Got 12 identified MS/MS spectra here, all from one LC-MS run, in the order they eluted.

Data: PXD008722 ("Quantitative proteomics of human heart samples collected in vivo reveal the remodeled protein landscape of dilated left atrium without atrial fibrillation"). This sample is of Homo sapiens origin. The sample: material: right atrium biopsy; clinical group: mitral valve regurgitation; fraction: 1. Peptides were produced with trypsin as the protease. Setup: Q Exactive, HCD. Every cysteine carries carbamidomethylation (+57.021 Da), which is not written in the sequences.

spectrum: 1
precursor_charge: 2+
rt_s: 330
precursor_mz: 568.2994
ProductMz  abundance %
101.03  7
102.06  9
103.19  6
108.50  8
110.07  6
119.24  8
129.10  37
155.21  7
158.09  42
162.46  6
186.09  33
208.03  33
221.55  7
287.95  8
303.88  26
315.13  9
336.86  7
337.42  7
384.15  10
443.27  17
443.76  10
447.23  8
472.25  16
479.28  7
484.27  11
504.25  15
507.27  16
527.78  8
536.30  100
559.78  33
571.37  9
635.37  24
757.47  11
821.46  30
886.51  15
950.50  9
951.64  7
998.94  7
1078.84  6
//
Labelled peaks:
y4+ 507.27
y5+ +K 635.37
y7+ +SV 821.46
y8+ +E 950.50
b2+ +NA 186.09
b3+ +E 315.13
y1-H2O+ 129.10
y4-CH4SO+ 443.27
y5-CH4SO+ 571.37
y7-CH4SO+ 757.47
y8-CH4SO+ 886.51
b4-H2O+ 384.15
a2+ 158.09
parent-CH4SO++ 536.30
parent-NH3++ 559.78
immonium E 102.06
Potential peptides:
  NAESVKGM[Oxidation]RK: 90%
Calculated mass: 1134.5815 Da
Precursor mass error: +2.4 ppm
Backbone bonds with an ion: 4 of 9
Measured neutral mass: 1134.584 Da
Stretches of unproven order: N1-A2, S4-V5, G7-K10

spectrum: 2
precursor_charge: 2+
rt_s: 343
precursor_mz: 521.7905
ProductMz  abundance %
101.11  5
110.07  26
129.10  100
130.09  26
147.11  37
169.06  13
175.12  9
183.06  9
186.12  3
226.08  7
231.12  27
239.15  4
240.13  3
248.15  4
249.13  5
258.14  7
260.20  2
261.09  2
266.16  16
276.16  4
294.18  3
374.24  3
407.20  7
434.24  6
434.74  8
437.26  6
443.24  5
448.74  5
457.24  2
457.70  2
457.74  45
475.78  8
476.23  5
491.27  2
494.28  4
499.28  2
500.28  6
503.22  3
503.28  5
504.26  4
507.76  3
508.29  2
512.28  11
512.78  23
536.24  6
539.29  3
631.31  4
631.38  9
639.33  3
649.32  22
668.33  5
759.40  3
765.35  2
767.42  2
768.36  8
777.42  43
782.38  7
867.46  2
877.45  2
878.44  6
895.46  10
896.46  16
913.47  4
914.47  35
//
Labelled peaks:
y1+ +K 147.11
y2+ +E 276.16
y3+ +M 407.20
y4+ +E 536.24
y5+ +L 649.32
y6+ +K 777.42
y7+ +H 914.47
y7++ 457.74
b2+ +KH 266.16
b6+ 767.42
b7+ +E 896.46
b7++ 448.74
y1-H2O+ 129.10
y1-NH3+ 130.09
y2-H2O+ 258.14
y5-H2O+ 631.31
y6-H2O+ 759.40
b2-H2O+ 248.15
b2-NH3+ 249.13
a1+ 101.11
parent-H2O++ 512.78
EM internal 261.09
LEME internal 503.22
HKLE internal 508.29
immonium H 110.07
Potential peptides:
  KHKLEMEK: 99%
Calculated mass: 1041.5641 Da
Precursor mass error: +2.2 ppm
Backbone bonds with an ion: 7 of 7
Protein: Nexilin (NEXN, Q0ZGT2)
Measured neutral mass: 1041.566 Da
Stretches of unproven order: none

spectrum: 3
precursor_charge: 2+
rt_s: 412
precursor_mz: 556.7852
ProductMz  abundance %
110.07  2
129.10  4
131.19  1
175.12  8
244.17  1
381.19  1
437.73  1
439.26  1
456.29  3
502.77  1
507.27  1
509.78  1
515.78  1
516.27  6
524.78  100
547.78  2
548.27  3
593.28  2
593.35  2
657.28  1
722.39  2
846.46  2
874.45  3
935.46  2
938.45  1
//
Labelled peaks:
y1+ +R 175.12
y4+ +PAL 456.29
y5+ +H 593.35
y6+ +E 722.39
b5+ 657.28
b8+ +PAL 938.45
y4-NH3+ 439.26
b5-CH4SO+ 593.28
b8-CH4SO+ 874.45
parent-CH4SO++ 524.78
parent-H2O++ 547.78
parent-NH3++ 548.27
immonium H 110.07
Potential peptides:
  SM[Oxidation]REHPALR: 99%
Calculated mass: 1111.5557 Da
Precursor mass error: +0.2 ppm
Backbone bonds with an ion: 4 of 8
Protein: Catechol O-methyltransferase domain-containing protein 1 (COMTD1, Q86VU5)
Measured neutral mass: 1111.556 Da
Stretches of unproven order: S1-R3, P6-L8

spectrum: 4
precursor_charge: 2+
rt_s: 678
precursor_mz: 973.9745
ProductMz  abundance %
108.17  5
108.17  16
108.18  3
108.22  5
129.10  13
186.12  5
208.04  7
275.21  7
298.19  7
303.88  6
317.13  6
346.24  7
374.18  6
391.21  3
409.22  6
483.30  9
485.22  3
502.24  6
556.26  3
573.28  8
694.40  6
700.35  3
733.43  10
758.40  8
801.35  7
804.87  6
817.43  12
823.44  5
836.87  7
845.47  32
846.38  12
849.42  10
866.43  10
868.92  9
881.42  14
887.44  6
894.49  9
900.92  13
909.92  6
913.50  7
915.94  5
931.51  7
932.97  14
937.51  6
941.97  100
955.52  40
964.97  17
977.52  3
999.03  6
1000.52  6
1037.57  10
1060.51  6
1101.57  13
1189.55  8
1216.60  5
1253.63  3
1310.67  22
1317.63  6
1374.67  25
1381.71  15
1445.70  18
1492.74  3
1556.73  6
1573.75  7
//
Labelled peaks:
y2+ +KK 275.21
y3+ +A 346.24
y4+ +H 483.30
y6+ +M[Oxidation]Q 758.40
y7+ +E 887.44
y8+ +L 1000.52
y9+ +T 1101.57
y10+ +D 1216.60
y12+ +GT 1374.67
y13+ +A 1445.70
y14+ +Q 1573.75
y16++ +GM 881.42
b2+ +GK 186.12
b4+ +GM 374.18
b5+ +Q 502.24
b6+ +A 573.28
b9+ +GTD 846.38
b11+ +TL 1060.51
b12+ +E 1189.55
b15++ +M[Oxidation]QH 801.35
b16++ +A 836.87
b17++ +K 900.92
y1-H2O+ 129.10
y6-CH4SO+ 694.40
y7-CH4SO+ 823.44
y9-CH4SO+ 1037.57
y12-CH4SO+ 1310.67
y13-CH4SO+ 1381.71
y14-NH3+ 1556.73
y16-CH4SO++ 849.42
b5-NH3+ 485.22
b6-NH3+ 556.26
parent-CH4SO++ 941.97
parent-H2O++ 964.97
GMQ internal 317.13
Potential peptides:
  GKGMQAGTDTLEM[Oxidation]QHAKK: 98%
Calculated mass: 1945.9350 Da
Precursor mass error: -0.3 ppm
Backbone bonds with an ion: 13 of 17
Protein: Nebulette (NEBL, O76041)
Measured neutral mass: 1945.934 Da
Stretches of unproven order: G1-K2, G3-M4, G7-T8, M13-Q14

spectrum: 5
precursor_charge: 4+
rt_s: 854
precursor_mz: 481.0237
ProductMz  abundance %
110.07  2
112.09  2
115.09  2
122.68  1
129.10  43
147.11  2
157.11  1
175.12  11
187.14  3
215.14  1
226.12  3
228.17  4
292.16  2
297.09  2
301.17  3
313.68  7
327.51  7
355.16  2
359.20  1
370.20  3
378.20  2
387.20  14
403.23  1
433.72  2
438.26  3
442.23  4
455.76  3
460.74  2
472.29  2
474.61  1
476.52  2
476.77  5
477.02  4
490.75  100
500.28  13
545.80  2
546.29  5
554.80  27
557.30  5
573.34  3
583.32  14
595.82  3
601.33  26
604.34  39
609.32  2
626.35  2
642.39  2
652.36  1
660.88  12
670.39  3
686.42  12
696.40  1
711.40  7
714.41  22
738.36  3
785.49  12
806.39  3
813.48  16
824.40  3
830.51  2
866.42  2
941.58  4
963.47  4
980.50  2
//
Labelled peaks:
y1+ +R 175.12
y5+ 626.35
y5++ 313.68
y6++ +E 378.20
y7++ +Q 442.23
y8+ +P 980.50
y8++ 490.75
y8+++ 327.51
y9++ +K 554.80
y9+++ 370.20
y10++ +V 604.34
y10+++ 403.23
y11++ +I 660.88
y12++ +T 711.40
y12+++ 474.61
b3+ +RTE 387.20
b4+ +I 500.28
b5+ +T 601.33
b5++ 301.17
b6+ +I 714.41
b7+ +V 813.48
b8+ +K 941.58
y1-H2O+ 157.11
y5-NH3+ 609.32
y6-NH3+ 738.36
y7-NH3+ 866.42
y7-NH3++ 433.72
y8-NH3+ 963.47
y9-H2O++ 545.80
y9-NH3++ 546.29
y10-NH3++ 595.82
y11-NH3++ 652.36
b5-H2O+ 583.32
b5-H2O++ 292.16
b6-H2O+ 696.40
a3+ 359.20
a4+ 472.29
a5+ 573.34
a6+ 686.42
a7+ 785.49
parent-H2O++++ 476.52
parent-NH3++++ 476.77
IT-CO internal 187.14
IT internal 215.14
PQ internal 226.12
VK internal 228.17
PQE internal 355.16
immonium H 110.07
immonium R-NH3 112.09
parent-NH3++++ isotope 477.02
Potential peptides:
  RTEITIVKPQESAHRR: 99%
Calculated mass: 1920.0653 Da
Precursor mass error: +0.2 ppm
Backbone bonds with an ion: 10 of 15
Protein: Septin-9 (SEPTIN9, Q9UHD8)
Measured neutral mass: 1920.066 Da
Stretches of unproven order: R1-E3, S12-R15

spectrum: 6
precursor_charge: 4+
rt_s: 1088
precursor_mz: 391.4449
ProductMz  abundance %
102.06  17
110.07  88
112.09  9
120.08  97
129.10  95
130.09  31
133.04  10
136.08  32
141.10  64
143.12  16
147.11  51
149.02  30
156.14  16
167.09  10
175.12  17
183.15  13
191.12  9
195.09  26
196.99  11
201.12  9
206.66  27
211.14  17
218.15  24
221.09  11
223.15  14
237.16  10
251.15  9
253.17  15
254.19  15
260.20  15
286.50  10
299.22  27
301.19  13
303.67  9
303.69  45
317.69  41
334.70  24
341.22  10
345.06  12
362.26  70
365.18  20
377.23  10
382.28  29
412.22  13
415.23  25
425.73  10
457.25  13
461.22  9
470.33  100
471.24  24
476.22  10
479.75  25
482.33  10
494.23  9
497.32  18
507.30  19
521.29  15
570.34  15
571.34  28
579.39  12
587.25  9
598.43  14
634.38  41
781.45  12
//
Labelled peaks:
y1+ +K 147.11
y2+ +A 218.15
y3+ +M[Oxidation] 365.18
y4+ +E 494.23
b5+ 497.32
b6+ +H 634.38
b6++ 317.69
b7+ +F 781.45
b8++ +C 471.24
y1-H2O+ 129.10
y1-NH3+ 130.09
y2-NH3+ 201.12
y3-CH4SO+ 301.19
y4-H2O+ 476.22
b2-NH3+ 253.17
a3+ 299.22
immonium E 102.06
immonium H 110.07
immonium R-NH3 112.09
immonium F 120.08
immonium C(cam) 133.04
Potential peptides:
  IRGIGHFCQEM[Oxidation]AK: 99%
Calculated mass: 1561.7494 Da
Precursor mass error: +0.7 ppm
Backbone bonds with an ion: 8 of 12
Protein: Serine dehydratase-like (SDSL, Q96GA7)
Measured neutral mass: 1561.750 Da
Stretches of unproven order: I1-G5

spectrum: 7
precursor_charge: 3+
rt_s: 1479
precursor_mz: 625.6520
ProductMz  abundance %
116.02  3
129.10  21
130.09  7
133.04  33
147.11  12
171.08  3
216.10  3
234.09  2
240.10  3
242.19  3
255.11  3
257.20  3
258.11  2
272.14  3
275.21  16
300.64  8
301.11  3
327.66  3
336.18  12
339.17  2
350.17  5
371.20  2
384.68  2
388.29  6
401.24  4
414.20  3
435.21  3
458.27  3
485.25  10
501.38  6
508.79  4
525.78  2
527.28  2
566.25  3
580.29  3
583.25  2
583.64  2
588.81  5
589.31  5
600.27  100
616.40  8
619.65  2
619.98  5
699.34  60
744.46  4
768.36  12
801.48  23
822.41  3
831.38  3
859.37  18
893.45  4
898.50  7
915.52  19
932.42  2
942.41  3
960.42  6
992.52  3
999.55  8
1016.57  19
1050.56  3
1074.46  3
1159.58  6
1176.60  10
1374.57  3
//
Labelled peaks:
y1+ +K 147.11
y2+ +K 275.21
y3+ +I 388.29
y4+ +L 501.38
y5+ +D 616.40
y6+ +Q 744.46
y7+ +G 801.48
y7++ 401.24
y8+ +N 915.52
y8++ 458.27
y9+ +T 1016.57
y9++ 508.79
y10+ +C 1176.60
y10++ 588.81
b2+ +DR 272.14
b3+ +V 371.20
b4+ +N 485.25
b5+ +D 600.27
b5++ 300.64
b6+ +V 699.34
b6++ 350.17
b7+ +C 859.37
b8+ +T 960.42
b9+ +N 1074.46
b10++ +G 566.25
b12+ +QD 1374.57
y1-H2O+ 129.10
y1-NH3+ 130.09
y2-H2O+ 257.20
y8-NH3+ 898.50
y9-NH3+ 999.55
y10-NH3+ 1159.58
y10-NH3++ 580.29
b2-NH3+ 255.11
b5-NH3+ 583.25
b8-H2O+ 942.41
a7+ 831.38
a8+ 932.42
parent-H2O+++ 619.65
parent-NH3+++ 619.98
TN internal 216.10
IK internal 242.19
GQD internal 301.11
GQDL internal 414.20
immonium C(cam) 133.04
y10++ isotope 589.31
Potential peptides:
  DRVNDVCTNGQDLIKK: 98%
Calculated mass: 1873.9316 Da
Precursor mass error: +1.4 ppm
Backbone bonds with an ion: 14 of 15
Protein: Spectrin alpha chain, non-erythrocytic 1 (SPTAN1, Q13813)
Measured neutral mass: 1873.934 Da
Stretches of unproven order: D1-R2

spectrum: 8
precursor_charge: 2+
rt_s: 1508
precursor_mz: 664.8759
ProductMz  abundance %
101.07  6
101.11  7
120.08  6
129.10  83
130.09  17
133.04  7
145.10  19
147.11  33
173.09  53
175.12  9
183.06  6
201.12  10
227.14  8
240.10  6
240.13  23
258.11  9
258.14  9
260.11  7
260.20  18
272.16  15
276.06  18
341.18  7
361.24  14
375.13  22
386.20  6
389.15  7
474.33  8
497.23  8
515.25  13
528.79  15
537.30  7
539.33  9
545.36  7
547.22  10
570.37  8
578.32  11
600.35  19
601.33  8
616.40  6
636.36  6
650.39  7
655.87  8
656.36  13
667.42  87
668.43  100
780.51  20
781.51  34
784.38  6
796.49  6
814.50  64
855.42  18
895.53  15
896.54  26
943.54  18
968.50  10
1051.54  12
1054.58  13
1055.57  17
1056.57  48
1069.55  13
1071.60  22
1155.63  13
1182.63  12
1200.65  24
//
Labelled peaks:
y1+ +K 147.11
y2+ +L 260.20
y3+ +T 361.24
y4+ +L 474.33
y5+ +A 545.36
y6+ +A 616.40
y8+ +PT 814.50
y9+ +E 943.54
y10+ +Q 1071.60
y11+ +E 1200.65
b2+ +KE 258.14
b3+ +Q 386.20
b4+ +E 515.25
b7+ +PTA 784.38
b8+ +A 855.42
b9+ +L 968.50
b10+ +T 1069.55
b11+ +L 1182.63
y1-H2O+ 129.10
y1-NH3+ 130.09
y8-H2O+ 796.49
y10-NH3+ 1054.58
b2-H2O+ 240.13
b4-H2O+ 497.23
b10-H2O+ 1051.54
a1+ 101.11
parent-H2O++ 655.87
parent-NH3++ 656.36
PTAA internal 341.18
immonium Q 101.07
Potential peptides:
  KEQEPTAALTLK: 99%
Calculated mass: 1327.7347 Da
Precursor mass error: +1.9 ppm
Backbone bonds with an ion: 10 of 11
Protein: Cardiomyopathy-associated protein 5 (CMYA5, Q8N3K9)
Measured neutral mass: 1327.737 Da
Stretches of unproven order: P5-T6
Probably co-isolated: TAVCDIPPRGLK/2 at m/z 663.86, with b2+ 173.09, b3+ 272.16, b5+ 547.22, y5+ 570.37, y6+ 667.42, y7+ 780.51, y8+ 895.53, y9+ 1055.57

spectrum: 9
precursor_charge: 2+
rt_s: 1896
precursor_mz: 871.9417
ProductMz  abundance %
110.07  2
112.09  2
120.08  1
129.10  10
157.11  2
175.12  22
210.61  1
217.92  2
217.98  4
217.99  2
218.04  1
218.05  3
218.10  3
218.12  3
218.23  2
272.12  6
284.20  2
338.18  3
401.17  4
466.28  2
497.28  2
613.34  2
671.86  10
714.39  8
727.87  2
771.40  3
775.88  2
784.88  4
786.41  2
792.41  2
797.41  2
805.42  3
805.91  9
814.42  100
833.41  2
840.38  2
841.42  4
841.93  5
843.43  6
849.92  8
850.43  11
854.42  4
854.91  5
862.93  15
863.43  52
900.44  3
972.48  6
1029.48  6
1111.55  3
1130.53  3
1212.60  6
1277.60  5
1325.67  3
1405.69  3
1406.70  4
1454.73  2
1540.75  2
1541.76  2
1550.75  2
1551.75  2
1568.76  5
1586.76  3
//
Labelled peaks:
y1+ +R 175.12
y2+ +Y 338.18
y3+ +K 466.28
y4+ +F 613.34
y5+ +T 714.39
y6+ +E 843.43
y7+ +E 972.48
y10++ +LTR 671.86
y13++ +GVE 814.42
b3+ +DGV 272.12
b4+ +E 401.17
b7+ +LTR 771.40
b8+ +E 900.44
b9+ +E 1029.48
b10+ +T 1130.53
b11+ +F 1277.60
b12+ +K 1405.69
b13+ +Y 1568.76
b13++ 784.88
y1-H2O+ 157.11
y8-NH3+ 1111.55
y9-NH3+ 1212.60
y10-NH3+ 1325.67
y11-NH3+ 1454.73
y11-NH3++ 727.87
y13-H2O++ 805.42
y13-NH3++ 805.91
b13-H2O+ 1550.75
b13-H2O++ 775.88
parent-H2O++ 862.93
parent-NH3++ 863.43
immonium R-NH3 112.09
immonium F 120.08
b12+ isotope 1406.70
b13-H2O+ isotope 1551.75
Potential peptides:
  DGVELTREETFKYR: 99%
Calculated mass: 1741.8635 Da
Precursor mass error: +3.1 ppm
Backbone bonds with an ion: 10 of 13
Protein: Myosin-binding protein C, cardiac-type (MYBPC3, Q14896)
Measured neutral mass: 1741.869 Da
Stretches of unproven order: G2-V3, L5-R7

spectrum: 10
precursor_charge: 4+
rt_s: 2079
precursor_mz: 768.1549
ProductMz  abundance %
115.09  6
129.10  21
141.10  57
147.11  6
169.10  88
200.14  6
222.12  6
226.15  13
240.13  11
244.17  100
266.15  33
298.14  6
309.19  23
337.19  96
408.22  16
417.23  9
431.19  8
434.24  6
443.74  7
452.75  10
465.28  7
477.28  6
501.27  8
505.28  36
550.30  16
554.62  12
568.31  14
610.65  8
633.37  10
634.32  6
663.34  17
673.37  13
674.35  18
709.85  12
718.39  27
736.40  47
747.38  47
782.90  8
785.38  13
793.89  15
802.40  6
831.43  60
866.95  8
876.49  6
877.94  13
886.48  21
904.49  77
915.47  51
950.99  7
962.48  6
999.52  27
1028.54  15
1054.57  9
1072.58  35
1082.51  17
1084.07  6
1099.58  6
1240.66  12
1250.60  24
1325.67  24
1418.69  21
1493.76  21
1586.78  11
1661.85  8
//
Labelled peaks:
y1+ +K 147.11
y2+ +P 244.17
y6+ 674.35
y9+ +PKE 1028.54
y10+ +A 1099.58
y10++ 550.30
y12+ +PE 1325.67
y12++ 663.34
y14+ +PA 1493.76
y14++ 747.38
y15++ +A 782.90
y16+ +P 1661.85
y16++ 831.43
y16+++ 554.62
y17++ +A 866.95
y18++ +P 915.47
y18+++ 610.65
y19++ +A 950.99
y20++ +P 999.52
b6+ 568.31
b8+ +PA 736.40
b9++ +P 417.23
b10+ +A 904.49
b10++ 452.75
b11++ +P 501.27
b12+ +A 1072.58
b14+ +PA 1240.66
y1-H2O+ 129.10
y2-H2O+ 226.15
y7-H2O+ 785.38
b5-H2O++ 240.13
b8-H2O+ 718.39
b9-H2O++ 408.22
b10-H2O+ 886.48
b10-H2O++ 443.74
b12-H2O+ 1054.57
a10+ 876.49
PA-CO internal 141.10
PA internal 169.10
AK internal 200.14
PAP internal 266.15
APE internal 298.14
PAPA internal 337.19
PAFD internal 431.19
PAPAP internal 434.24
PAPAPA internal 505.28
Potential peptides:
  EAAKPAPAPAPAPAPAPAPAPEAPKEPAFDPK: 99%
Calculated mass: 3068.5971 Da
Precursor mass error: -2.2 ppm
Backbone bonds with an ion: 18 of 31
Protein: Myosin light chain 4 (MYL4, P12829)
Measured neutral mass: 3068.590 Da
Stretches of unproven order: E1-A6, P7-A8, P19-A20, P21-E22, P24-E26, P27-D30

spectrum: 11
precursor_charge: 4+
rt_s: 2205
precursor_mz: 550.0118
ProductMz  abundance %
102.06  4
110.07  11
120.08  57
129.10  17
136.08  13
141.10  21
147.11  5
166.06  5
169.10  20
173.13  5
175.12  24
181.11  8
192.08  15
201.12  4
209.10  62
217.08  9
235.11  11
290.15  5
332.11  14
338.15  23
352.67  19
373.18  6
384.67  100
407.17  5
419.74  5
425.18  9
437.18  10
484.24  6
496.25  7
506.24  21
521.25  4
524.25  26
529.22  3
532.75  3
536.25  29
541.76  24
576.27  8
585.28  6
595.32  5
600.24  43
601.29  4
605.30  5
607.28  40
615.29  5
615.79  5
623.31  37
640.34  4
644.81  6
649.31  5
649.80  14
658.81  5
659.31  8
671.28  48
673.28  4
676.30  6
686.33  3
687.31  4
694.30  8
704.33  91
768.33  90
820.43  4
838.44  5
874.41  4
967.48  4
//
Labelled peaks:
y1+ +R 175.12
y2+ +D 290.15
y3+ +M[Oxidation] 437.18
y4+ +Y 600.24
y5+ +A 671.28
y6+ +P 768.33
y6++ 384.67
b2+ +AH 209.10
b3+ +E 338.15
b4+ +S 425.18
b5+ +V 524.25
b6+ +V 623.31
b8+ +KS 838.44
b9+ +E 967.48
b9++ 484.24
b10++ +D 541.76
b11++ +F 615.29
b12++ +S 658.81
y3-CH4SO+ 373.18
y4-CH4SO+ 536.25
y5-CH4SO+ 607.28
y6-CH4SO+ 704.33
y6-CH4SO++ 352.67
b4-H2O+ 407.17
b5-H2O+ 506.24
b6-H2O+ 605.30
b8-H2O+ 820.43
b10-H2O++ 532.75
b12-H2O++ 649.80
a2+ 181.11
a5+ 496.25
a6+ 595.32
PA-CO internal 141.10
PA internal 169.10
SL-CO internal 173.13
SL internal 201.12
ES internal 217.08
FS internal 235.11
SED internal 332.11
immonium E 102.06
immonium H 110.07
immonium F 120.08
immonium Y 136.08
b11++ isotope 615.79
Potential peptides:
  AHESVVKSEDFSLPAYM[Oxidation]DR: 99%
Calculated mass: 2196.0157 Da
Precursor mass error: +1.1 ppm
Backbone bonds with an ion: 16 of 18
Protein: Cytochrome c oxidase subunit 4 isoform 1, mitochondrial (COX4I1, P13073)
Measured neutral mass: 2196.018 Da
Stretches of unproven order: A1-H2, K7-S8

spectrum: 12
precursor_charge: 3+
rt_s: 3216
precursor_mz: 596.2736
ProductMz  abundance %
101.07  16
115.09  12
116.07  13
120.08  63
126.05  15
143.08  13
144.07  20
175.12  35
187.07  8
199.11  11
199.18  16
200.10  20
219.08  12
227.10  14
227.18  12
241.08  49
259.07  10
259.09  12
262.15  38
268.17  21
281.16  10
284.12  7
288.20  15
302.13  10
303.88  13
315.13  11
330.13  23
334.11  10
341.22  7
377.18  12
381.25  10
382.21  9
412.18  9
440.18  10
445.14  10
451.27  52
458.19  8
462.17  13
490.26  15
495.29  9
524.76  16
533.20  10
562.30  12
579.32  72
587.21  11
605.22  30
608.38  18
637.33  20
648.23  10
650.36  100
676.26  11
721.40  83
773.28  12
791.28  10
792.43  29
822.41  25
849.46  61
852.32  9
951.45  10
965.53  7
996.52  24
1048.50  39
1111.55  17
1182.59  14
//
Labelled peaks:
y1+ +R 175.12
y2+ +L 288.20
y3+ +Y 451.27
y4+ +Q 579.32
y5+ +A 650.36
y6+ +A 721.40
y7+ +A 792.43
y8+ +G 849.46
y9+ +F 996.52
y10+ +D 1111.55
y11+ +A 1182.59
b1+ +[Acetyl]-T 144.07
b2+ +D 259.09
b3+ +A 330.13
b4+ +Q 458.19
b5+ +M[Oxidation] 605.22
b6+ +A 676.26
b7+ +D 791.28
y4-NH3+ 562.30
b2-H2O+ 241.08
b4-H2O+ 440.18
b5-H2O+ 587.21
b7-H2O+ 773.28
a1+ 116.07
a3+ 302.13
AA-CO internal 115.09
AA internal 143.08
DA internal 187.07
AQ internal 200.10
M[Oxidation]A internal 219.08
DAQ internal 315.13
M[Oxidation]AD internal 334.11
DAQM[Oxidation] internal 462.17
immonium Q 101.07
immonium F 120.08
Potential peptides:
  [Acetyl]-TDAQM[Oxidation]ADFGAAAQYLR: 99%
Calculated mass: 1785.7992 Da
Precursor mass error: -0.1 ppm
Backbone bonds with an ion: 15 of 15
Protein: Myosin-6 (MYH6, P13533)
Measured neutral mass: 1785.799 Da
Stretches of unproven order: none